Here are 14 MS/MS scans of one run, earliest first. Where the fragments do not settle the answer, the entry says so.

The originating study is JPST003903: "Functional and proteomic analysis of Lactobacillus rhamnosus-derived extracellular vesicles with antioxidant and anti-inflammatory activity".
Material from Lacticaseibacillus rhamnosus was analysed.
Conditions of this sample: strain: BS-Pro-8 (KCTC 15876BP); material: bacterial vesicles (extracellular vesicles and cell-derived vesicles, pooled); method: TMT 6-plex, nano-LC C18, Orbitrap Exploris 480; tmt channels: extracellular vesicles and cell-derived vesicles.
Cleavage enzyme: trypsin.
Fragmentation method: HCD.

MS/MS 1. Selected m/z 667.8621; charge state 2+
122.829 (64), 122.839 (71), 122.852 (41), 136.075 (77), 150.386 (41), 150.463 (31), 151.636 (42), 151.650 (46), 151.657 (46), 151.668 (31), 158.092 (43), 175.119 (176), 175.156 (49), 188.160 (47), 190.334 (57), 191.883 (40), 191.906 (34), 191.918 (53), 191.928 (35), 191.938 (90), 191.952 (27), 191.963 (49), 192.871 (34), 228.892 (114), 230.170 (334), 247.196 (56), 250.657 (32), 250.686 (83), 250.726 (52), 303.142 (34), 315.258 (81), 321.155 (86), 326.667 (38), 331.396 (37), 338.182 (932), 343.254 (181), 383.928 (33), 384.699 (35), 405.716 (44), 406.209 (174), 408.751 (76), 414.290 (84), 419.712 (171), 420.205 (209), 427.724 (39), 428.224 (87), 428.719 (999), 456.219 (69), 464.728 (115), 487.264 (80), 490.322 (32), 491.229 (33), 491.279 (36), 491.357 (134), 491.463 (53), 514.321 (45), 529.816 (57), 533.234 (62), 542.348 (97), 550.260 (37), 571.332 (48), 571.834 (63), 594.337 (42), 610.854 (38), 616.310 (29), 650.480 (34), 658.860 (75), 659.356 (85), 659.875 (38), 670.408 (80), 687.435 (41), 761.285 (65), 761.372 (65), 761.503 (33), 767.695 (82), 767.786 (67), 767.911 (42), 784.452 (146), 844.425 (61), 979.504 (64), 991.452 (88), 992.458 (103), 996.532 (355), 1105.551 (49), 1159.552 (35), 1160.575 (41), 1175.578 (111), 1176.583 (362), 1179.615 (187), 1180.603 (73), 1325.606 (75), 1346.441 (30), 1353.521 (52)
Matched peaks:
175.12	y1
338.18	y2
550.26	y4
991.45	y8
343.25	b1
414.29	b2
542.35	b3
670.41	b4
784.45	b5
996.53	b7
158.09	y1-NH3
321.16	y2-NH3
533.23	y4-NH3
979.50	b7-NH3
315.26	a1
136.08	immonium Y
230.17	whole tag
992.46	y8 iso1
Leading candidate: [TMT6plex]-LAQQNPDYR selected as M+1
Match confidence: 99%

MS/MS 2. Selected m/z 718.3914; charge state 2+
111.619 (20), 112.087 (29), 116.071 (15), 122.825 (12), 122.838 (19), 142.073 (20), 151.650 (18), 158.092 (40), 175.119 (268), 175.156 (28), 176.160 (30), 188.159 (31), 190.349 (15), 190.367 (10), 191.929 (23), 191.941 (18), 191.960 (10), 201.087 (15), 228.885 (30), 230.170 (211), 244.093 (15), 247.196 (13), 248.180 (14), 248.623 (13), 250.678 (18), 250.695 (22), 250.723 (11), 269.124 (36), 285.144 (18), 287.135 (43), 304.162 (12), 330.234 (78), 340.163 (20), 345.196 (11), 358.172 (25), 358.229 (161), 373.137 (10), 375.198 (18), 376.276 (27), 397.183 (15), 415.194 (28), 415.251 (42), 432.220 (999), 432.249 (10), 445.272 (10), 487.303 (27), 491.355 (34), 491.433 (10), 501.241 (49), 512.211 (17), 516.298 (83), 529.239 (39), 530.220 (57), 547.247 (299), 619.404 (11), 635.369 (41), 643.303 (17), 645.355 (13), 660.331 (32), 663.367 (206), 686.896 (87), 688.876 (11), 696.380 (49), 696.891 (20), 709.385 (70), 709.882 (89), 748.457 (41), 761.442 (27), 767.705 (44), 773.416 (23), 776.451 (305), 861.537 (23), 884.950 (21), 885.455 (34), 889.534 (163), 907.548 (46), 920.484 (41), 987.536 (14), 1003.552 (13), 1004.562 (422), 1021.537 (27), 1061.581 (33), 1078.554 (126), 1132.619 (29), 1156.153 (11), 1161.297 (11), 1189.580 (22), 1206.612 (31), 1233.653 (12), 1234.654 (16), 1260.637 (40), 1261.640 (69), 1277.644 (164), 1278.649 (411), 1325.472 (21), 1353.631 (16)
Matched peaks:
175.12	y1
304.16	y2
375.20	y3
432.22	y4
547.25	y5
660.33	y6
773.42	y7
920.48	y8
1021.54	y9
1078.55	y10
358.23	b1
415.25	b2
516.30	b3
663.37	b4
776.45	b5
889.53	b6
1004.56	b7
1061.58	b8
1132.62	b9
158.09	y1-NH3
287.14	y2-NH3
358.17	y3-NH3
415.19	y4-NH3
529.24	y5-H2O
530.22	y5-NH3
643.30	y6-NH3
645.36	b4-H2O
987.54	b7-NH3
330.23	a1
635.37	a4
748.46	a5
861.54	a6
709.39	precursor-H2O++
709.88	precursor-NH3++
201.09	int AE
244.09	int N[Deamidated]GA
373.14	int N[Deamidated]GAE
112.09	immonium R-NH3
230.17	whole tag
Leading candidate: [TMT6plex]-QGTFIIN[Deamidated]GAER
Match confidence: 99%
Protein match: DNA-directed RNA polymerase subunit beta (rpoB, A0AAQ2MYH5)

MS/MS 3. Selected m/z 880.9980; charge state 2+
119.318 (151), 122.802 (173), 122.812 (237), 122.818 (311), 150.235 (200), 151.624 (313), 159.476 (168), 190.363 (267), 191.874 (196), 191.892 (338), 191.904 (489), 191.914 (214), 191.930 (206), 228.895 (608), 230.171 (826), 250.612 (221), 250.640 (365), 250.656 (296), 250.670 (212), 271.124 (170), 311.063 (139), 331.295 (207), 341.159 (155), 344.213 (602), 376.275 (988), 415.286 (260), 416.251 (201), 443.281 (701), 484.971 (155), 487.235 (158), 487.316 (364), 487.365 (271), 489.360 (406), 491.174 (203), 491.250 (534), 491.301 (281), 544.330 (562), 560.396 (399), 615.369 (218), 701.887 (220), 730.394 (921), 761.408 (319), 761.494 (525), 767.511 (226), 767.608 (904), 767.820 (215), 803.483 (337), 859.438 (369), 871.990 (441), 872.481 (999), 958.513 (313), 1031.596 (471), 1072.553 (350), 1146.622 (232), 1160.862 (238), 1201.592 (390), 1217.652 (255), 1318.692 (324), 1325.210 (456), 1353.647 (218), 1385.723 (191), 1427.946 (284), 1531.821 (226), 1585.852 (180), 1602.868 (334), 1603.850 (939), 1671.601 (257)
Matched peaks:
376.28	y1
489.36	y2
560.40	y3
803.48	y5
1031.60	y7
1146.62	y8
1217.65	y9
344.21	b1
443.28	b2
544.33	b3
615.37	b4
730.39	b5
859.44	b6
958.51	b7
1072.55	b8
1201.59	b9
1385.72	b11
415.29	a2
871.99	precursor-H2O++
872.48	precursor-NH3++
230.17	whole tag
Leading candidate: [TMT6plex]-NVTADQ[Deamidated]VNEAIK[TMT6plex]
Match confidence: 99%
Protein match: Glyceraldehyde-3-phosphate dehydrogenase (gap, A0A0E3CRJ7)

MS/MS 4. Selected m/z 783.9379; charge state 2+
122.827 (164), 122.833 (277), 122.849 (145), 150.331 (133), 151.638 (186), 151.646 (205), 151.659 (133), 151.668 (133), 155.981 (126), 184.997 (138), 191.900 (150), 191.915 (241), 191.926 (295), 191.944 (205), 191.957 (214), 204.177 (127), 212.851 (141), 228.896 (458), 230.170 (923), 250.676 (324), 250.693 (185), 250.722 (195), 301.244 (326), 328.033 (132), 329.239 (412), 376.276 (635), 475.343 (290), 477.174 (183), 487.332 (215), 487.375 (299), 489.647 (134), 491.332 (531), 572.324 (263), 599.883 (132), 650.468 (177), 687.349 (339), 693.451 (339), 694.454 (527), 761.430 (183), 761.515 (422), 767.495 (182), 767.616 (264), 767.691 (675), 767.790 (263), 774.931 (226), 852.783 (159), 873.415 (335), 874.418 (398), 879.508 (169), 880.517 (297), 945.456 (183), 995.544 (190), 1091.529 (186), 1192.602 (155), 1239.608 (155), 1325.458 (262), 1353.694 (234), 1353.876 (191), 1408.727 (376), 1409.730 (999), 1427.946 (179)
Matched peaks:
376.28	y1
475.34	y2
693.45	y4
879.51	y6
329.24	b1
572.32	b3
687.35	b4
873.42	b6
1091.53	b8
301.24	a1
774.93	precursor-NH3++
230.17	whole tag
694.45	y4 iso1
874.42	b6 iso1
880.52	y6 iso1
Leading candidate: [TMT6plex]-VQDDADAFVK[TMT6plex] selected as M+1
Match confidence: 99%

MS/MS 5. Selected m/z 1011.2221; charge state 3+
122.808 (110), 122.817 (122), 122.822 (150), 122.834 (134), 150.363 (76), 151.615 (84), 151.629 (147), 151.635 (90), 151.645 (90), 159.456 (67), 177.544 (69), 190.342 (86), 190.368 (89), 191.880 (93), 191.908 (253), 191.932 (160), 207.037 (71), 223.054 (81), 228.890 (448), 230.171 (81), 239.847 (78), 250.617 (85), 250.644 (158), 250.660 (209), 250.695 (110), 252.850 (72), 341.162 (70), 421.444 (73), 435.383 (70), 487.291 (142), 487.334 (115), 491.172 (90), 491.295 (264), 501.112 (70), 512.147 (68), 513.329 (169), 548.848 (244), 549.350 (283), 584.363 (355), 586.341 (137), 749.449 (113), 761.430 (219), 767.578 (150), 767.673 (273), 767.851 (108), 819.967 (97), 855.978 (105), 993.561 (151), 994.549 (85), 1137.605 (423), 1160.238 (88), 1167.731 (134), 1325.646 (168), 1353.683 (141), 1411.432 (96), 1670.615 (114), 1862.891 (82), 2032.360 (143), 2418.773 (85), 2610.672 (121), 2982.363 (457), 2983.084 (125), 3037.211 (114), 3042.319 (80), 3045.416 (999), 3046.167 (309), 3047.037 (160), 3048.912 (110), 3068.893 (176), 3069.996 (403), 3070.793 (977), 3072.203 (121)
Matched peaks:
1137.61	y10
513.33	b6++
548.85	b7++
1167.73	b8
584.36	b8++
819.97	b13++
230.17	whole tag
549.35	b7++ iso1
Leading candidate: [TMT6plex]-K[TMT6plex]PAAQAAAPSTAN[Deamidated]AGQPGSFQYVLAR
Match confidence: 45%
Next best: [TMT6plex]-K[TMT6plex]PAAQAAAPSTANAGQPGSFQYVLAR selected as M+1 (prob. 10%)
Either deamidation, or the instrument picked a heavier isotope.

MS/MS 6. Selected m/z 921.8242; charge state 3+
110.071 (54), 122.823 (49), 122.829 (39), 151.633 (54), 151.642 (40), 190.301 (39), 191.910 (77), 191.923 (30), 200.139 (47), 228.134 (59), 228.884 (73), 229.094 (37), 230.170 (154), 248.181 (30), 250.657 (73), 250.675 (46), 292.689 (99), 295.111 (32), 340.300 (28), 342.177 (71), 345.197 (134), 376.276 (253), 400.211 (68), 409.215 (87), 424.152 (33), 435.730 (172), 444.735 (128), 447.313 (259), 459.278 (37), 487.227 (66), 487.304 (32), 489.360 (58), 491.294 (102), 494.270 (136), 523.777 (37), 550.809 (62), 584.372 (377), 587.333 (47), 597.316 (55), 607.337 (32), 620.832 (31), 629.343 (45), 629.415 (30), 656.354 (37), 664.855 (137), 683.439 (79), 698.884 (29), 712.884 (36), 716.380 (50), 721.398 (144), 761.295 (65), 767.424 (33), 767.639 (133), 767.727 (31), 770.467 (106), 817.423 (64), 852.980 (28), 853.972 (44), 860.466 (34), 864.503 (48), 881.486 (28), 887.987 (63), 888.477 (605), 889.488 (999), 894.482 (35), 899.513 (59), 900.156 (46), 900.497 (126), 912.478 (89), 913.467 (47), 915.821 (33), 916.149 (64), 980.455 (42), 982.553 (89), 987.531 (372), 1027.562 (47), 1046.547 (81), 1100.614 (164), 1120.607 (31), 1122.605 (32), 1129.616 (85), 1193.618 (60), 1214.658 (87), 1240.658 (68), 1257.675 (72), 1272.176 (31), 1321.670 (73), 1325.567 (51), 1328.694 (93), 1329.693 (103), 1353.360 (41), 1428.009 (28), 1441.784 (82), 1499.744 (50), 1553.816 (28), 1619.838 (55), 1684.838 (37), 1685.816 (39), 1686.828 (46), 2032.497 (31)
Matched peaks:
376.28	y1
447.31	y2
584.37	y3
292.69	y3++
683.44	y4
770.47	y5
899.51	y6
1046.55	y7
523.78	y7++
1193.62	y8
597.32	y8++
1321.67	y9
459.28	b2
587.33	b3
716.38	b4
817.42	b5
987.53	b7
1100.61	b8
1214.66	b9
1328.69	b10
1441.78	b11
982.55	y7-CH4SO
1129.62	y8-CH4SO
1257.68	y9-CH4SO
900.16	precursor-CH4SO+++
915.82	precursor-NH3+++
342.18	int LNN
424.15	int FM[Oxidation]E
110.07	immonium H
230.17	whole tag
900.50	precursor-CH4SO+++ iso1
916.15	precursor-NH3+++ iso1
1329.69	b10 iso1
Leading candidate: [TMT6plex]-TQQETAVLNNIQFM[Oxidation]ESVHAK[TMT6plex] selected as M+1
Match confidence: 99%

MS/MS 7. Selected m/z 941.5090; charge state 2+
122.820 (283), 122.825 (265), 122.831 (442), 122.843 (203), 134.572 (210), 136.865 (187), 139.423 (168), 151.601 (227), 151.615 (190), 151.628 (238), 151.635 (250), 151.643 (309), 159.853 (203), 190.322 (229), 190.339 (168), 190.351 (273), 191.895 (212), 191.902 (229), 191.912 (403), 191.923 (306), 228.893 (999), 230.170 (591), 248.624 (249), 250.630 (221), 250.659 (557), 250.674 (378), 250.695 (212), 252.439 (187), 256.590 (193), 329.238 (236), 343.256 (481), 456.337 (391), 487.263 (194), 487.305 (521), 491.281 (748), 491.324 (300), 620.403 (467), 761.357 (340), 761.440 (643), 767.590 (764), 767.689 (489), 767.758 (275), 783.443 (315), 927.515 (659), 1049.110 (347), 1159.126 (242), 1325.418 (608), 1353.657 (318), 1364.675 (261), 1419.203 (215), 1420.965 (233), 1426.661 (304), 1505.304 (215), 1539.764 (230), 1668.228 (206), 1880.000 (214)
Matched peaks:
927.52	y6
1426.66	y11
1539.76	y12
343.26	b1
456.34	b2
783.44	b5
230.17	whole tag
Leading candidate: [TMT6plex]-IIPDDGN[Deamidated]AYGPYK[TMT6plex]
Match confidence: 35%

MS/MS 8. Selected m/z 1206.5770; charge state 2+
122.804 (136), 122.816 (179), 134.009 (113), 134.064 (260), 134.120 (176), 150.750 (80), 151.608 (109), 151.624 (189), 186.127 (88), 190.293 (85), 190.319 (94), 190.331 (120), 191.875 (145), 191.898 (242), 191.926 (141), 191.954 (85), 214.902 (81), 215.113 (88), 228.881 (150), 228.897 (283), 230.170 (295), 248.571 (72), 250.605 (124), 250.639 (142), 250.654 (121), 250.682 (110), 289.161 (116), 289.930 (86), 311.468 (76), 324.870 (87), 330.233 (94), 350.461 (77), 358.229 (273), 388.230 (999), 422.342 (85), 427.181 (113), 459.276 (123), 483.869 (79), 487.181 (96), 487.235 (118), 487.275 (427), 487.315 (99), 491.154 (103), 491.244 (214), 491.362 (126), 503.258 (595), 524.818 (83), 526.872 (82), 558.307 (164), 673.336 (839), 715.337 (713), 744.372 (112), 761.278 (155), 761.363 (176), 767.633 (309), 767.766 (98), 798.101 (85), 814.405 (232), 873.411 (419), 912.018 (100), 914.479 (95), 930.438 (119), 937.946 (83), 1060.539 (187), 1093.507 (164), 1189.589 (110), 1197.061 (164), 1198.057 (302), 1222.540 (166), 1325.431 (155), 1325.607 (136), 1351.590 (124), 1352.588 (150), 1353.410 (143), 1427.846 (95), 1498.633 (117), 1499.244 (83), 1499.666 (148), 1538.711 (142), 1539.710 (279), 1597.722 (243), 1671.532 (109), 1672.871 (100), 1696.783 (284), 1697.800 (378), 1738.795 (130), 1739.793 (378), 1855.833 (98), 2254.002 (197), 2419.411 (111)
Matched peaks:
289.16	y3
388.23	y4
503.26	y5
715.34	y7
814.41	y8
1060.54	y10
1189.59	y11
1538.71	y14
1738.80	y16
358.23	b1
487.28	b2
558.31	b3
673.34	b4
744.37	b5
873.41	b6
930.44	b7
1093.51	b8
1222.54	b9
1351.59	b10
1597.72	b12
1696.78	b13
215.11	y2-NH3
330.23	a1
459.28	a2
1197.06	precursor-H2O++
427.18	int VPDD
230.17	whole tag
1352.59	b10 iso1
1539.71	y14 iso1
1697.80	b13 iso1
1739.79	y16 iso1
Leading candidate: [TMT6plex]-QEADAEGYEEFVVPDDVGGR selected as M+1
Match confidence: 90%
Protein match: Glucose-6-phosphate isomerase (pgi, A0A807RKA1)

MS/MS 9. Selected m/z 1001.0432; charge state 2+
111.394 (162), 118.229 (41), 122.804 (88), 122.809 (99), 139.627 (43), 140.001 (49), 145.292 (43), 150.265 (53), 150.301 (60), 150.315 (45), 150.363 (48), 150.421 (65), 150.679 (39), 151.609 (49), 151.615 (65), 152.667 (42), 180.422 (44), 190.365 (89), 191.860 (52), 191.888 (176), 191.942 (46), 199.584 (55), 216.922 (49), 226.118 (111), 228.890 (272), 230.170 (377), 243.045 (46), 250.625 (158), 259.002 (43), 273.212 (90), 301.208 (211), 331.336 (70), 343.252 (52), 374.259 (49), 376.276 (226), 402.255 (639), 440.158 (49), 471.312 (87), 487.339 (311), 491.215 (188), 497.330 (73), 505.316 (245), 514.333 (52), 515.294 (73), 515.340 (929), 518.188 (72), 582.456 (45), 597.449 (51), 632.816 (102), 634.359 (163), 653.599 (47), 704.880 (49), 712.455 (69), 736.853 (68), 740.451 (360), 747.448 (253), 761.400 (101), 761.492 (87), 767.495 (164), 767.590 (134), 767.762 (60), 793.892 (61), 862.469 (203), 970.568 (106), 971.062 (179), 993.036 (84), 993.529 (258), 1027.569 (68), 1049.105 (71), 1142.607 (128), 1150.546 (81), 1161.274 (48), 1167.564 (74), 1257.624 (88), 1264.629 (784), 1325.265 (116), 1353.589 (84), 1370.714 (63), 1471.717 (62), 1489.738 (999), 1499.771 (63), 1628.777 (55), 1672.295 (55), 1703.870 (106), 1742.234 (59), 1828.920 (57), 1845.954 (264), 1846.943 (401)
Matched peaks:
376.28	y1
505.32	y2
634.36	y3
747.45	y4
862.47	y5
301.21	b1
402.26	b2
515.34	b3
740.45	b5
497.33	b3-H2O
273.21	a1
374.26	a2
712.46	a5
230.17	whole tag
Leading candidate: [TMT6plex]-ATLPQPWDDIEEK[TMT6plex] selected as M+1
Match confidence: 99%

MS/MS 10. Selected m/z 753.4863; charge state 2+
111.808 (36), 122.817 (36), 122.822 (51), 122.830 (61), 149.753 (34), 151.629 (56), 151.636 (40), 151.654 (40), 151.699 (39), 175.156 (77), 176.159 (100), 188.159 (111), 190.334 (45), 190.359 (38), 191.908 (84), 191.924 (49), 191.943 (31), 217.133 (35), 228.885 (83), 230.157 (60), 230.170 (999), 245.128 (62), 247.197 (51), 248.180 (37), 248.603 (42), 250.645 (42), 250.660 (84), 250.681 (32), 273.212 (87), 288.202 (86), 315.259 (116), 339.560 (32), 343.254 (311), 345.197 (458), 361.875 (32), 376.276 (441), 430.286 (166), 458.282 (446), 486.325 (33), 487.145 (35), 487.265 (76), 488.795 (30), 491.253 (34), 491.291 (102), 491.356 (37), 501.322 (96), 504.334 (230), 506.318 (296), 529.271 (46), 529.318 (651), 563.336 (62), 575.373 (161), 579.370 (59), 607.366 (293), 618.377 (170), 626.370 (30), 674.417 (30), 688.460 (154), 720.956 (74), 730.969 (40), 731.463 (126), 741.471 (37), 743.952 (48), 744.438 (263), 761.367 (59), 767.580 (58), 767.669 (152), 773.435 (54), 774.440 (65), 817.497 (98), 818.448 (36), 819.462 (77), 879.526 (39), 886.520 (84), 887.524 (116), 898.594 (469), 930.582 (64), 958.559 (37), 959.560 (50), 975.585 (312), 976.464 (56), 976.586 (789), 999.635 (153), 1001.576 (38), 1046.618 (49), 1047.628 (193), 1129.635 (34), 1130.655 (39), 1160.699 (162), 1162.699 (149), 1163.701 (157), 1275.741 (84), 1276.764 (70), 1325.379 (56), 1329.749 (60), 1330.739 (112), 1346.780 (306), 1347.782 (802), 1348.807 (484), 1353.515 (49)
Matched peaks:
376.28	y1
504.33	y2
575.37	y3
688.46	y4
898.59	y6
999.64	y7
1162.70	y8
343.25	b1
506.32	b2
607.37	b3
817.50	b5
930.58	b6
486.33	y2-H2O
315.26	a1
579.37	a3
230.17	whole tag
1163.70	y8 iso1
Leading candidate: [TMT6plex]-LYTPILAQK[TMT6plex] selected as M+1
Match confidence: 99%
Protein match: 5-methyltetrahydropteroyltriglutamate--homocysteine methyltransferase (metE, A0A508YQ80)

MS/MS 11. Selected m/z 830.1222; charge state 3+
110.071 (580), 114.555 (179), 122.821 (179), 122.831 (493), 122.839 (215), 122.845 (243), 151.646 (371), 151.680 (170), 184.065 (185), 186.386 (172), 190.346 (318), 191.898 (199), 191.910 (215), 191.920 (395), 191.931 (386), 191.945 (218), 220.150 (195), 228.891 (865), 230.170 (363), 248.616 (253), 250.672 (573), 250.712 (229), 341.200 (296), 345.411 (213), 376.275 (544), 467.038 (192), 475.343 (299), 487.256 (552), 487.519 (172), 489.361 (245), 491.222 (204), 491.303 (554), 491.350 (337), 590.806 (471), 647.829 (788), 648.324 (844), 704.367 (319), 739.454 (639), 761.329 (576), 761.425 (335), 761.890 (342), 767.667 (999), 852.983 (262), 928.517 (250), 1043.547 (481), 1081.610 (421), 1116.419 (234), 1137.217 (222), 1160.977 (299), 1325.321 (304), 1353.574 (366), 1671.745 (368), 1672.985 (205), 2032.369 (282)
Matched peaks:
376.28	y1
489.36	y2
739.45	y4
1081.61	y7
928.52	b6
1043.55	b7
590.81	b8++
647.83	b9++
704.37	b10++
761.89	b11++
110.07	immonium H
230.17	whole tag
Leading candidate: [TMT6plex]-IELEDVDHNLN[Deamidated]QVSYIK[TMT6plex]
Match confidence: 85%
Protein match: D-alanine--D-alanyl carrier protein ligase (dltA, P35854)

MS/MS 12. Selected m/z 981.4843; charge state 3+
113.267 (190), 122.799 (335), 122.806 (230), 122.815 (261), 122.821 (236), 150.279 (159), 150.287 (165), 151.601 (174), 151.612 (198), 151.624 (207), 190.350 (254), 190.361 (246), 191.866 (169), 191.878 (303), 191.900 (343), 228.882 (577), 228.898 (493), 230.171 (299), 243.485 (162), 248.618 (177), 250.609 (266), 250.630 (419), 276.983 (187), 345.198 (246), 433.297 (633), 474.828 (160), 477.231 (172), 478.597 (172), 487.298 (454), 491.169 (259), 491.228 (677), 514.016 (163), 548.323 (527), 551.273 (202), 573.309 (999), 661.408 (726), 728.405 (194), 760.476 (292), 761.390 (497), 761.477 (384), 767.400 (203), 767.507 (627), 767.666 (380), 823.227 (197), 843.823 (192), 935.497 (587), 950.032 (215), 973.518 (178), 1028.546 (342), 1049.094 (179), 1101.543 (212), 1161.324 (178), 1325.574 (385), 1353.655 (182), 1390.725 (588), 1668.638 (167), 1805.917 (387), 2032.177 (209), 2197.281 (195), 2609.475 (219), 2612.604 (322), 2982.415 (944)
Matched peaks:
433.30	y2
548.32	y3
661.41	y4
760.48	y5
345.20	b1
1101.54	b8
230.17	whole tag
761.48	y5 iso1
Leading candidate: [TMT6plex]-DQLNTANDTDTSADFDDIVLDGK[TMT6plex] selected as M+1
Match confidence: 90%

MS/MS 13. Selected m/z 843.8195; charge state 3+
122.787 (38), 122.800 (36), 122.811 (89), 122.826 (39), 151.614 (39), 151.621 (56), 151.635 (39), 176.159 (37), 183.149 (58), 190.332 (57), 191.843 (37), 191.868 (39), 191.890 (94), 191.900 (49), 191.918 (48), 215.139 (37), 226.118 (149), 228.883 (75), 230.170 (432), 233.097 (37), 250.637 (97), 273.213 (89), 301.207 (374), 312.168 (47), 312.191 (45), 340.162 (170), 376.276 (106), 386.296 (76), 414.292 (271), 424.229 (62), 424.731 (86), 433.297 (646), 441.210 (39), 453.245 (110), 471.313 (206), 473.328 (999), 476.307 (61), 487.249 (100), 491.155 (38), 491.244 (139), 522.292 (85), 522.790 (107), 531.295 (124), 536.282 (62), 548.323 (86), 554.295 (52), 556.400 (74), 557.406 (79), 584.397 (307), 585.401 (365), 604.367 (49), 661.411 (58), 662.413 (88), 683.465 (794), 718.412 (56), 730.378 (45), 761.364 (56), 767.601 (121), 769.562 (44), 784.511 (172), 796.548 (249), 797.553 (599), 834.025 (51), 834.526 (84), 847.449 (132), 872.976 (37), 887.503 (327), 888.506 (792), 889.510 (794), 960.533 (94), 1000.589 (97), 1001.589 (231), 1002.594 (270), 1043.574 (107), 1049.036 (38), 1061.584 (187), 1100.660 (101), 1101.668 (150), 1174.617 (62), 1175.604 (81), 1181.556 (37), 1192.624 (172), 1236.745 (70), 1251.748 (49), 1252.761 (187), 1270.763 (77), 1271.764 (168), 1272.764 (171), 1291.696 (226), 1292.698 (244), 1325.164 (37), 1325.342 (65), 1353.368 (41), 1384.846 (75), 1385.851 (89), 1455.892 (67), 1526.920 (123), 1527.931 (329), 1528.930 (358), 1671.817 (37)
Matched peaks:
376.28	y1
473.33	y2
683.47	y4
784.51	y5
1236.75	y9
476.31	b2
604.37	b3
718.41	b4
847.45	b5
960.53	b6
1061.58	b7
1192.62	b8
1291.70	b9
1043.57	b7-H2O
1174.62	b8-H2O
1175.60	b8-NH3
312.19	int LTP
340.16	int PQN
453.25	int PQNL
554.30	int PQNLT
230.17	whole tag
1292.70	b9 iso1
Leading candidate: [TMT6plex]-FVQNELTMVPQNLTPIPK[TMT6plex] selected as M+2
Match confidence: 99%
Protein match: Probable transcriptional regulatory protein BWR10_04660 (BWR10_04660, A0A2A5L6V8)

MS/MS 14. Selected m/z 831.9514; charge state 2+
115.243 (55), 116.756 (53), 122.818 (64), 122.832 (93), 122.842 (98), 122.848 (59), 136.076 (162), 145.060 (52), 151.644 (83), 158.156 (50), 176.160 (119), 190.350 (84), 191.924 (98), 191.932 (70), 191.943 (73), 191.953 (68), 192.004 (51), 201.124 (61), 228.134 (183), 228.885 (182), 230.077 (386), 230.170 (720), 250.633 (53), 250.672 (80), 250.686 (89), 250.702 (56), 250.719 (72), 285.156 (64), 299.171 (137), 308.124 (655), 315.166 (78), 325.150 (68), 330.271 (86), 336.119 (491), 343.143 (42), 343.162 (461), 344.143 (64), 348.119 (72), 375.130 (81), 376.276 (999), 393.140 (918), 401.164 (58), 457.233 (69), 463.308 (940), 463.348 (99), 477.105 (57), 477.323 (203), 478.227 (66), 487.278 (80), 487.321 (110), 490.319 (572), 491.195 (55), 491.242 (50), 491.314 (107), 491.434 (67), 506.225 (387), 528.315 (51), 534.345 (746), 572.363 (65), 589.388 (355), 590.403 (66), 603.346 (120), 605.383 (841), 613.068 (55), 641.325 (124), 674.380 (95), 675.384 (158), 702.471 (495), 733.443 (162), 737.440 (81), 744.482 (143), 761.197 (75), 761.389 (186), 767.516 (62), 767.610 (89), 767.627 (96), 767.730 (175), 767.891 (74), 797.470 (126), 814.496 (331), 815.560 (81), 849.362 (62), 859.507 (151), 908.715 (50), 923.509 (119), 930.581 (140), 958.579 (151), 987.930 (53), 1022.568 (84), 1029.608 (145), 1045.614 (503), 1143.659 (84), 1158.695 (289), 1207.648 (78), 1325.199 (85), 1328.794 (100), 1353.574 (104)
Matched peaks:
376.28	y1
477.32	y2
590.40	y3
737.44	y4
923.51	y6
1022.57	y7
1207.65	y9
230.08	b2
343.16	b3
641.33	b6
744.48	y5-CH4SO
859.51	y6-CH4SO
958.58	y7-CH4SO
1029.61	y8-CH4SO
1143.66	y9-CH4SO
325.15	b3-H2O
315.17	a3
230.17	whole tag
Leading candidate: NDLLNAVDAM[Oxidation]LTK[TMT6plex]
Match confidence: 99%